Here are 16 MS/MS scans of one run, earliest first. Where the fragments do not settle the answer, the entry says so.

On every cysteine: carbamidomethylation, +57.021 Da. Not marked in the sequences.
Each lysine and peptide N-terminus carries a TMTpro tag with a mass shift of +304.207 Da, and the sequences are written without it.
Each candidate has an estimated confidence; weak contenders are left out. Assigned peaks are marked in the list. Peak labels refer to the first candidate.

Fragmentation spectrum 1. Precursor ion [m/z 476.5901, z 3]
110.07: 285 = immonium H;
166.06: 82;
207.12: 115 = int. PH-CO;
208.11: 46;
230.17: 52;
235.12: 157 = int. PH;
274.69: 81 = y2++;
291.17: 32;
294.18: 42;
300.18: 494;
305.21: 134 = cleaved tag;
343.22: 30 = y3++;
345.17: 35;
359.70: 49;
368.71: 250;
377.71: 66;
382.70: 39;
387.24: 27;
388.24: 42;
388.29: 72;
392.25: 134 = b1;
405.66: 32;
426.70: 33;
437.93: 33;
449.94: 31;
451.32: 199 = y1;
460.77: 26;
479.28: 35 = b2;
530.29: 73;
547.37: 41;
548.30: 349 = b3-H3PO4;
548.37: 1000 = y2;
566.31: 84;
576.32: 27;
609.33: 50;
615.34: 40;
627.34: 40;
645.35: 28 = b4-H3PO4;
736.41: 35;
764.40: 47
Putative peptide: SSS[+79.9663]PHPK
P(correct): 98%
Mods: phosphorylation on S3; Explained intensity: 57%; Bonds covered: 5 of 6; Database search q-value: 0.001; Organism: Homo sapiens

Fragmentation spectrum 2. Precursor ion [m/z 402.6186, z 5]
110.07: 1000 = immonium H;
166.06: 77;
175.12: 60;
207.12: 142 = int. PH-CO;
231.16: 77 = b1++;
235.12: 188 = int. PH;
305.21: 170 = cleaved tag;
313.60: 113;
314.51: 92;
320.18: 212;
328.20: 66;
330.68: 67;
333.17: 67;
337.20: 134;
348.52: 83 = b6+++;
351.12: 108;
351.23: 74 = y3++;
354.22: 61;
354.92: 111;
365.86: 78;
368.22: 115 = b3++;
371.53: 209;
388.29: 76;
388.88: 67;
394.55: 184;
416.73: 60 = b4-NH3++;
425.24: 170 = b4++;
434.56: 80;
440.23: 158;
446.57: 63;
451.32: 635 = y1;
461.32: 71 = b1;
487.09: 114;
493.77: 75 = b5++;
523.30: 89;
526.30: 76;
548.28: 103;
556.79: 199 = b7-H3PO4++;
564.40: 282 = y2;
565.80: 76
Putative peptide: RHHNHGS[+79.9663]PHLK via the M+1 peak
P(correct): 99%
Mods: phosphorylation on S7; Explained intensity: 57%; Bonds covered: 8 of 10; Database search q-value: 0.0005; Organism: Homo sapiens

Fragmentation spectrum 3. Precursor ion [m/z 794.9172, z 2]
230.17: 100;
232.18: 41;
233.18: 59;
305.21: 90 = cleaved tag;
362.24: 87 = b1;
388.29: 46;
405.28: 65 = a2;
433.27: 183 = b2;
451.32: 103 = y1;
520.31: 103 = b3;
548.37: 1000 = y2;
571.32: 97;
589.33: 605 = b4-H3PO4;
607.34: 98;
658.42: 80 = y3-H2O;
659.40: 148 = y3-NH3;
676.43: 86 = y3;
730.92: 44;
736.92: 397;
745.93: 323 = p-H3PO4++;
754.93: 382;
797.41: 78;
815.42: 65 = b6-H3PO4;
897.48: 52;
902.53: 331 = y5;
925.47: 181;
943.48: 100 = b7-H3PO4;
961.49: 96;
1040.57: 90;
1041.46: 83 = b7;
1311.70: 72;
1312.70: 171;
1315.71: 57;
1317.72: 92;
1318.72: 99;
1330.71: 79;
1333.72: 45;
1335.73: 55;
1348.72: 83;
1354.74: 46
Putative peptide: GASS[+79.9663]PEQPK
P(correct): 99%
Mods: phosphorylation on S4; Explained intensity: 57%; Bonds covered: 7 of 8; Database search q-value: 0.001; Organism: Homo sapiens

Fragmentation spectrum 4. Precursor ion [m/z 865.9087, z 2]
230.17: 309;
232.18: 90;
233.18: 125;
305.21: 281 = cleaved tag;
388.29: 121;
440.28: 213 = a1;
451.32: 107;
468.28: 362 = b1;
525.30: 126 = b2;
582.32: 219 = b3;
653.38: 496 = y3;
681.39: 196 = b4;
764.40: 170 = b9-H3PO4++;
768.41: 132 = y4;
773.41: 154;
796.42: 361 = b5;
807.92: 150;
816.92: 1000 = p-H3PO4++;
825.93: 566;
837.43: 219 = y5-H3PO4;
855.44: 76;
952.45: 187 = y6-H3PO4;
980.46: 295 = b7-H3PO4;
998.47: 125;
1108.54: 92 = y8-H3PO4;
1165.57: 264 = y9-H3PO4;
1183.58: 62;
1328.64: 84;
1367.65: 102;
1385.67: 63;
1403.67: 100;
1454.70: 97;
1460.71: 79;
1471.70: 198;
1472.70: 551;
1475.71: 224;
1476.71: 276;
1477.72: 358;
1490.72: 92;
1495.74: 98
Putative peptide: YGGVDS[+79.9663]DKDS
P(correct): 98%
Mods: phosphorylation on S6; Explained intensity: 52%; Bonds covered: 7 of 9; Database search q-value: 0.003; Organism: Homo sapiens

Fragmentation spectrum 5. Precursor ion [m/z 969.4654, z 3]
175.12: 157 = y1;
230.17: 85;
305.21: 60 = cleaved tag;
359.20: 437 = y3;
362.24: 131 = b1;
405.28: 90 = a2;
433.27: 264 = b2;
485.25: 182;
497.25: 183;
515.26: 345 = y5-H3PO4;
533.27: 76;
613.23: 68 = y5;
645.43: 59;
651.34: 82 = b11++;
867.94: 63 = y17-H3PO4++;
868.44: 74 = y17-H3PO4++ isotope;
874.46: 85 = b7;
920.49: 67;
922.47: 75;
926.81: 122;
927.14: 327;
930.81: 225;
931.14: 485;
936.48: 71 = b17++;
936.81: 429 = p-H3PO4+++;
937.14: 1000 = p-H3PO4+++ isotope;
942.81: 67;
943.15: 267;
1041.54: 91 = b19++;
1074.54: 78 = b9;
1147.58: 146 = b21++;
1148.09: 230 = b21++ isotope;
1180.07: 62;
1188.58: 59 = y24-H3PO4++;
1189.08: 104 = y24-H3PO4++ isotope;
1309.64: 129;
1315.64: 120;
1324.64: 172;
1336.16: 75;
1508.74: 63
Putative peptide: GAPSAGEAEARPSPSTTPLPDSS[+79.9663]PSR
P(correct): 80%
Runners-up: GAPSAGEAEARPSPSTTPLPDS[+79.9663]SPSR 5%
Positional isomers that this scan does not fully resolve.
Organism: Homo sapiens

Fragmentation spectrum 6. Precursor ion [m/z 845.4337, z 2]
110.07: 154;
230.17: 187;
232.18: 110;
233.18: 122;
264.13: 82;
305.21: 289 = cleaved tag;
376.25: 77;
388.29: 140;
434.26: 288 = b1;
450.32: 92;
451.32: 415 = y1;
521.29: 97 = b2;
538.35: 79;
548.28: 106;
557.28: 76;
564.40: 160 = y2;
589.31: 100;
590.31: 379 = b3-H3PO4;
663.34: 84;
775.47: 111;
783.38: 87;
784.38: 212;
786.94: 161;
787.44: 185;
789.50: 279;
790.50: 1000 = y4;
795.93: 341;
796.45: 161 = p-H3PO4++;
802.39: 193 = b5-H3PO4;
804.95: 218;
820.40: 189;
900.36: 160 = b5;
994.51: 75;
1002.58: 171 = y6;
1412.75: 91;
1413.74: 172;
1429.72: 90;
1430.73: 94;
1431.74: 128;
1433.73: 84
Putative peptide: ESS[+79.9663]PDPELK
P(correct): 99%
Mods: phosphorylation on S3; Explained intensity: 46%; Bonds covered: 6 of 8; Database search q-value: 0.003; Organism: Homo sapiens

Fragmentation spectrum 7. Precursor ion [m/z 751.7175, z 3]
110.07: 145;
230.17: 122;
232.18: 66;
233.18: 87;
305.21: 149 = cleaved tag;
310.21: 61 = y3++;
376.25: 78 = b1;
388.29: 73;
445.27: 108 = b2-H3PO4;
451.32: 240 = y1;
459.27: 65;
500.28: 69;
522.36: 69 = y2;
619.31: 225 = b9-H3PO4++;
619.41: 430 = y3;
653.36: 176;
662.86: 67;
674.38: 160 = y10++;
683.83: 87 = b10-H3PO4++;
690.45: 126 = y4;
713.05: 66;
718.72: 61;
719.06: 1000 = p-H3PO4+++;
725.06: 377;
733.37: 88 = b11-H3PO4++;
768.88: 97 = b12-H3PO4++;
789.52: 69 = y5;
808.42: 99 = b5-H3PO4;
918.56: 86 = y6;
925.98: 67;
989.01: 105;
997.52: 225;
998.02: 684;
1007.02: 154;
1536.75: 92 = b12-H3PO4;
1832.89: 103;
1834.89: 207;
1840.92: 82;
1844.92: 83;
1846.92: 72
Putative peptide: AS[+79.9663]FSESRADEVAPAK
P(correct): 80%
Runners-up: ASFS[+79.9663]ESRADEVAPAK 20%
Positional isomers that this scan does not fully resolve.
Organism: Homo sapiens

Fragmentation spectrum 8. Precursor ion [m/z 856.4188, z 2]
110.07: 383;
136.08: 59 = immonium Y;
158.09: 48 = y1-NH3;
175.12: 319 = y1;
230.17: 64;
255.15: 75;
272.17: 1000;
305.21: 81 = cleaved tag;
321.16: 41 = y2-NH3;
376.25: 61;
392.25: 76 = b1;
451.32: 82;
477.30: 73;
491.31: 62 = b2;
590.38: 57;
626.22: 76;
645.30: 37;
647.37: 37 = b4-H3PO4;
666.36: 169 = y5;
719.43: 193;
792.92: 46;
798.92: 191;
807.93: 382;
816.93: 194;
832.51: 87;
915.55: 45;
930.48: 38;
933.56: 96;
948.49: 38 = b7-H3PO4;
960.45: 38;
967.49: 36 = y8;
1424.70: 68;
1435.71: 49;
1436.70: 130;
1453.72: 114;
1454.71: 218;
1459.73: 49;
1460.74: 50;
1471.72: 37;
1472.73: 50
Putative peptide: SVS[+79.9663]SVSDISQYR
P(correct): 40%
Runners-up: SVSS[+79.9663]VSDISQYR 40%
Positional isomers that this scan does not fully resolve.

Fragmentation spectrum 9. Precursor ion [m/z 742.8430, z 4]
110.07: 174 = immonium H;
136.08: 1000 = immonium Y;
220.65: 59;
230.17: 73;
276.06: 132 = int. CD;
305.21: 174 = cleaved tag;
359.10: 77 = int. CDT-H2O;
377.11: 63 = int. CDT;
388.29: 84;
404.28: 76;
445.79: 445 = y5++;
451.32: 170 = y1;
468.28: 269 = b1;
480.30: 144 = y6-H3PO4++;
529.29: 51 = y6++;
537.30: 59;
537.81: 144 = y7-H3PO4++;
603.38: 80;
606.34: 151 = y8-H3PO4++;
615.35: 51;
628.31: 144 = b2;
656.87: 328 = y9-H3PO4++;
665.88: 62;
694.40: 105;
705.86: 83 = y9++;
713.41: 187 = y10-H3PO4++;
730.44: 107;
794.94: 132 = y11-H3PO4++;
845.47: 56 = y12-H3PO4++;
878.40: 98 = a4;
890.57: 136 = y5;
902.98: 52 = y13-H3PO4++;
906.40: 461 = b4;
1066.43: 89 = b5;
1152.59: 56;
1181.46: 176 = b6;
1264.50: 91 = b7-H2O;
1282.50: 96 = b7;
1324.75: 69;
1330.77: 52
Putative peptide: YCDYCDTYLTHDS[+79.9663]PSVRK
P(correct): 99%
Mods: phosphorylation on S13; Explained intensity: 85%; Bonds covered: 10 of 17; Organism: Homo sapiens

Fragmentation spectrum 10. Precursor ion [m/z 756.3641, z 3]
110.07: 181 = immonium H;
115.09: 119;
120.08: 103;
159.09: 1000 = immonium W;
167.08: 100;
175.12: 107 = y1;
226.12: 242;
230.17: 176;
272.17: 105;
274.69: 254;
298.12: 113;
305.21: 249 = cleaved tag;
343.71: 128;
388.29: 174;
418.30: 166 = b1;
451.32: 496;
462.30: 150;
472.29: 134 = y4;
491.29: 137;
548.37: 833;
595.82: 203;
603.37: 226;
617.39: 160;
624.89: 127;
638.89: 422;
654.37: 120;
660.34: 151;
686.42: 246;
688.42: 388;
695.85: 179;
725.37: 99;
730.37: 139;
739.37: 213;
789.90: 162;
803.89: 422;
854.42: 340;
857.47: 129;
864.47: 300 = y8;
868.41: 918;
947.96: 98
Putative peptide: LS[+79.9663]SWDQAETPGHTPSLR via the M+1 peak
P(correct): 15%
Runners-up: LSSWDQAET[+79.9663]PGHTPSLR via the M+1 peak 10%; LSS[+79.9663]WDQAETPGHTPSLR via the M+1 peak 10%
Positional isomers that this scan does not fully resolve.

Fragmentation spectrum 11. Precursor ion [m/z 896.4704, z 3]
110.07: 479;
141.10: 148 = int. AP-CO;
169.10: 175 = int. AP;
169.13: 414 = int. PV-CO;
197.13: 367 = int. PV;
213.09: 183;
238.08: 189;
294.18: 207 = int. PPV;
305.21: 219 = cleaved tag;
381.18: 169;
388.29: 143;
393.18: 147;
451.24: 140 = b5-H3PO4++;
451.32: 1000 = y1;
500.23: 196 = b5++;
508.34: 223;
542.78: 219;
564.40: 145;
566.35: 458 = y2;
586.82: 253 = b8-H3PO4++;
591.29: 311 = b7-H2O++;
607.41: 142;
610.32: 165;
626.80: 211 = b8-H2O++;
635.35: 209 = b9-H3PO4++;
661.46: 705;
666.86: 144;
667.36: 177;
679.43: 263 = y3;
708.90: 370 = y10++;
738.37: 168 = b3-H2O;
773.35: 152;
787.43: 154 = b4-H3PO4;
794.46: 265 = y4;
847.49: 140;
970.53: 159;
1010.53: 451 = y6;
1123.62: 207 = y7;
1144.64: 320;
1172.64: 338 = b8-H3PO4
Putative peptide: RQS[+79.9663]ENISAPPVLSEDIDK via the M+1 peak
P(correct): 98%
Mods: phosphorylation on S3; Explained intensity: 62%; Bonds covered: 8 of 17; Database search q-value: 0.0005; Organism: Homo sapiens

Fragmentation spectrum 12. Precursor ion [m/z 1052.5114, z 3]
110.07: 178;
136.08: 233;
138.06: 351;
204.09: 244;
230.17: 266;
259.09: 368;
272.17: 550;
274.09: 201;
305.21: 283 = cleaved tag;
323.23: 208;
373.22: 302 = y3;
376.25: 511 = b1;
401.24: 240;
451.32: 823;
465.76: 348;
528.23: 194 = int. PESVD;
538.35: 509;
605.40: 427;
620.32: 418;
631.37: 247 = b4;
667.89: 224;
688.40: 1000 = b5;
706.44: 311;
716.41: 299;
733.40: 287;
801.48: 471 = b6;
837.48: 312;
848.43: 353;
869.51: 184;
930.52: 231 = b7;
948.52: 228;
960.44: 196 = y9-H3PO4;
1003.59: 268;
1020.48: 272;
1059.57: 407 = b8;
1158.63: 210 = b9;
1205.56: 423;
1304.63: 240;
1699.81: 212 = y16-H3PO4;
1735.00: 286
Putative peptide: APSAGLEEVAQPESVDVITSQSDS[+79.9663]PTR via the M+1 peak
P(correct): 65%
Runners-up: APSAGLEEVAQPESVDVITSQS[+79.9663]DSPTR via the M+1 peak 10%; APSAGLEEVAQPESVDVITS[+79.9663]QSDSPTR via the M+1 peak 10%; APSAGLEEVAQPESVDVIT[+79.9663]SQSDSPTR via the M+1 peak 5%
Positional isomers that this scan does not fully resolve.
Organism: Homo sapiens

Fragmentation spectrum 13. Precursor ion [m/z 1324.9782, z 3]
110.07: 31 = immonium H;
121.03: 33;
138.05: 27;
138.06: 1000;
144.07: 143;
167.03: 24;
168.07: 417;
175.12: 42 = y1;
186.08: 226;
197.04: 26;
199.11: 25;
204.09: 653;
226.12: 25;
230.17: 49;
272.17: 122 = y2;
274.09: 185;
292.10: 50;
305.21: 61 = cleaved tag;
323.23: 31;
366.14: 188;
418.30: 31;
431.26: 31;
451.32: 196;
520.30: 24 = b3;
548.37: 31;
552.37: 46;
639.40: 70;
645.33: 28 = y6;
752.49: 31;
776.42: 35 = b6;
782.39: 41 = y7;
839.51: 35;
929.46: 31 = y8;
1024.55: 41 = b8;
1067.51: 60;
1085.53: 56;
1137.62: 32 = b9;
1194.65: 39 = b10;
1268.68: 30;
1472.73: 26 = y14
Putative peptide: AGSAGQTFLGPSSAPVSTDS[+79.9663]PSLGGSQTLFHTSGQPR via the M+1 peak
P(correct): 35%
Runners-up: AGSAGQTFLGPSS[+79.9663]APVSTDSPSLGGSQTLFHTSGQPR via the M+1 peak 10%; AGSAGQTFLGPS[+79.9663]SAPVSTDSPSLGGSQTLFHTSGQPR via the M+1 peak 10%; AGSAGQTFLGPSSAPVS[+79.9663]TDSPSLGGSQTLFHTSGQPR via the M+1 peak 10%
Positional isomers that this scan does not fully resolve.

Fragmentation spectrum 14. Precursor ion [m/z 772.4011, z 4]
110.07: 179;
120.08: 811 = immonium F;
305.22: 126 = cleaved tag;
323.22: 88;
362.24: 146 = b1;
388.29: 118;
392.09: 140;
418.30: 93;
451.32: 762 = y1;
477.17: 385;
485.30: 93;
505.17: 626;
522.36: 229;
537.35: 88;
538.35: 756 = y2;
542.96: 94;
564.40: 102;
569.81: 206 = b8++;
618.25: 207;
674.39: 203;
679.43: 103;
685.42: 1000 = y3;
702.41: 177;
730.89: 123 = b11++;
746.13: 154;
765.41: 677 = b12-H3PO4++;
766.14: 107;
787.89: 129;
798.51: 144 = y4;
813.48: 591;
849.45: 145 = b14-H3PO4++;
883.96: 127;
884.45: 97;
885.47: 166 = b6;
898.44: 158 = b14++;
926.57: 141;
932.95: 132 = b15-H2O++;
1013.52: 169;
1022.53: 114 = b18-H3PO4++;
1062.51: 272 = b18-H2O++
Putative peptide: GPPEAEPRPPQS[+79.9663]PASTASFIFSK
P(correct): 99%
Mods: phosphorylation on S12; Explained intensity: 56%; Bonds covered: 9 of 22; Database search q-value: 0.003; Organism: Homo sapiens

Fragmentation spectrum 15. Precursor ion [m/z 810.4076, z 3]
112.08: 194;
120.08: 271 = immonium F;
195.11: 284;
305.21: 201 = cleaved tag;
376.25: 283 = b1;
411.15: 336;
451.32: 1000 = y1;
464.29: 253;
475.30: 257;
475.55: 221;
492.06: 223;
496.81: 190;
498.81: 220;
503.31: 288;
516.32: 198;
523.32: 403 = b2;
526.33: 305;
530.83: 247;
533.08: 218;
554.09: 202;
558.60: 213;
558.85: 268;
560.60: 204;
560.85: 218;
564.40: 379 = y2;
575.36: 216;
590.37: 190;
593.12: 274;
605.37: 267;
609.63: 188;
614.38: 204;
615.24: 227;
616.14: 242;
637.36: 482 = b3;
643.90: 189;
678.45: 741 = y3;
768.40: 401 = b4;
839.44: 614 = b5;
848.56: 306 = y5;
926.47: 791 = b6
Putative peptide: AFNMASPES[+79.9663]DFGINLK
P(correct): 95%
Mods: phosphorylation on S9; Explained intensity: 47%; Bonds covered: 10 of 15; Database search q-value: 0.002; Organism: Homo sapiens

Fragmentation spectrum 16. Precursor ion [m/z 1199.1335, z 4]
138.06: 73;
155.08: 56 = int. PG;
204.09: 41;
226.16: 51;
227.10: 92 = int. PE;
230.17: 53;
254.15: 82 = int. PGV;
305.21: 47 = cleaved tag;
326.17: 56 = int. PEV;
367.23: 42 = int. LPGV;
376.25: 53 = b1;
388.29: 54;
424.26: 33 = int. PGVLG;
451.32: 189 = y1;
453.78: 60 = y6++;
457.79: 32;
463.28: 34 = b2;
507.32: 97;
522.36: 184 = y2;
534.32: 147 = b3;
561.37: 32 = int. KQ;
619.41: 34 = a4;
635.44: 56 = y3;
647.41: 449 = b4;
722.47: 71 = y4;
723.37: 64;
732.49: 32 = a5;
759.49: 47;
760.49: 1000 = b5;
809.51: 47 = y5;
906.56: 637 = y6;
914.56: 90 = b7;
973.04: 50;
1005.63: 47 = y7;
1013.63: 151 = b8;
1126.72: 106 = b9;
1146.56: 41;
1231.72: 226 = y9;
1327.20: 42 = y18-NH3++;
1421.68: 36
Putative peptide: ASAILPGVLGS[+79.9663]ETLSNEVFQESEEEKQPEVPSSLAK via the M+1 peak
P(correct): 25%
Runners-up: ASAILPGVLGSETLSNEVFQES[+79.9663]EEEKQPEVPSSLAK via the M+1 peak 25%; ASAILPGVLGSETLS[+79.9663]NEVFQESEEEKQPEVPSSLAK via the M+1 peak 25%; ASAILPGVLGSET[+79.9663]LSNEVFQESEEEKQPEVPSSLAK via the M+1 peak 10%
Positional isomers that this scan does not fully resolve.
Organism: Homo sapiens

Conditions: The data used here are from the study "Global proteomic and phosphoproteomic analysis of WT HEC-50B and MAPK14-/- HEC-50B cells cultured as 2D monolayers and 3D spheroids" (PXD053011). Source species: Homo sapiens. Experimental condition: strain: HEC-50B; material: cells; time: 12 days culture; extract: phosphopeptides (Fe-NTA enrichment); mixed conditions: wild type and MAPK14 knockout, 2D monolayer and 3D spheroid; fraction: 4. The sample was digested using trypsin. MS2 spectra: HCD, acquired on Orbitrap Exploris 480.